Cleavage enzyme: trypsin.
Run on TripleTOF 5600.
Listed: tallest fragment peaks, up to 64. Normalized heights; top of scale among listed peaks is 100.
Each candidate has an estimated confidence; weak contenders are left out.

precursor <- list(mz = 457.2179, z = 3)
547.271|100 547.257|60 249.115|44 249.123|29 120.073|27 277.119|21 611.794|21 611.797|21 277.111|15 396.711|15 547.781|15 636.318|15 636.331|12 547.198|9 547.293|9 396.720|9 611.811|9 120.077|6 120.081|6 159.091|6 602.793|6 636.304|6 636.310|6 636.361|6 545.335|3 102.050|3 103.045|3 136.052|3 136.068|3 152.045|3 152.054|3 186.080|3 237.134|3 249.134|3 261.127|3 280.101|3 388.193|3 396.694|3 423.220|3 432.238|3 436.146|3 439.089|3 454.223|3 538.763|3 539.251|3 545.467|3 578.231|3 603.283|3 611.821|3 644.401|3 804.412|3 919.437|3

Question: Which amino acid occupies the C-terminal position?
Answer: Arginine, written R.

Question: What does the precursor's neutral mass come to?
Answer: The expression (m/z − 1.00728) × 3 evaluates to 1368.632 Da.

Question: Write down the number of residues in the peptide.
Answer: 10 amino acid residues.

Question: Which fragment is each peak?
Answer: 120.081 imm. F, 159.091 imm. W, 249.123 a2, 261.127 y4-H2O^2+, 277.119 b2, 388.193 y6-NH3^2+, 396.711 y6^2+, 454.223 y7^2+, 539.251 y4, 547.257 y8^2+, 578.231 b4, 611.794 y9^2+, 636.310 y5

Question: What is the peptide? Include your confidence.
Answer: FEWDRPNYSR [99%]

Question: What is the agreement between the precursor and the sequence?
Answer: The deviation from the calculated m/z of 457.2143 is +7.9 ppm.

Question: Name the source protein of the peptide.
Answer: UDP-glucose 6-dehydrogenase (CHLRE_06g278185v5, A8J914), residues 382 to 391 (other genes whose proteins hold it: 1).